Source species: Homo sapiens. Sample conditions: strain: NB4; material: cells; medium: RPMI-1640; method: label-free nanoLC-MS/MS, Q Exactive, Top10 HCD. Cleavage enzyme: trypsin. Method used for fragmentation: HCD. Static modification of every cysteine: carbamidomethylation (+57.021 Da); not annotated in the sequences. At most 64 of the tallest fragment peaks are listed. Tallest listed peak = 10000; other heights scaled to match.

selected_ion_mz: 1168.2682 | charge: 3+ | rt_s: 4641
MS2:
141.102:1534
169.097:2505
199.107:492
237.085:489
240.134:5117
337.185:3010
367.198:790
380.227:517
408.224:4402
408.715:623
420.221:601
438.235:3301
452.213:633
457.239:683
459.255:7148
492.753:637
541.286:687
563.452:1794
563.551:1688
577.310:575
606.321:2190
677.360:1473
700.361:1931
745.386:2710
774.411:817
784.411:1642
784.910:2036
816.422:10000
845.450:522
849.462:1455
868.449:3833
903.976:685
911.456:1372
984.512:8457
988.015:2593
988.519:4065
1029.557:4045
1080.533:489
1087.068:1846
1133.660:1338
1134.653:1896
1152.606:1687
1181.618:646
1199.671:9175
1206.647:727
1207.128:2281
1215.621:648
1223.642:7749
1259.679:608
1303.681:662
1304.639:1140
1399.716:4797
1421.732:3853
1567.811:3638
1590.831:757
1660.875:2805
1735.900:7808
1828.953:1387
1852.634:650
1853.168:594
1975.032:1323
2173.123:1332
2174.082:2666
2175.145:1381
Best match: (+43.01)-M(+15.99)PEAAPPVAPAPAAPTPAAPAPAPSWPLSSSVPSQK
Est. probability: 90%
PTMs: carbamylation on the N-terminus and oxidation on M1
Monoisotopic mass: 3501.7602 Da
Bond coverage: 10 of 35
Protein match: Cellular tumor antigen p53 (TP53, P04637)
Location: 66-101
Taxon: Homo sapiens
Fragment matches: y17 at 1735.900 | y4 at 459.255 | int AAP at 240.134 | y13 at 1399.716 | int PAPAA at 408.224 | y20^2 13C at 988.519 | y10 at 1029.557 | y17^2 at 868.449 | y15 at 1567.811 | int PAAPT at 438.235 | int AAPP at 337.185 | y20^2 at 988.015 | y15^2 13C at 784.910 | y13^2 at 700.361 | y22^2 at 1087.068 | y15^2 at 784.411 | y22 at 2173.123 | y20 at 1975.032 | int APTP at 367.198 | y25^2 at 1206.647 | y18^2 at 903.976 | y11 at 1215.621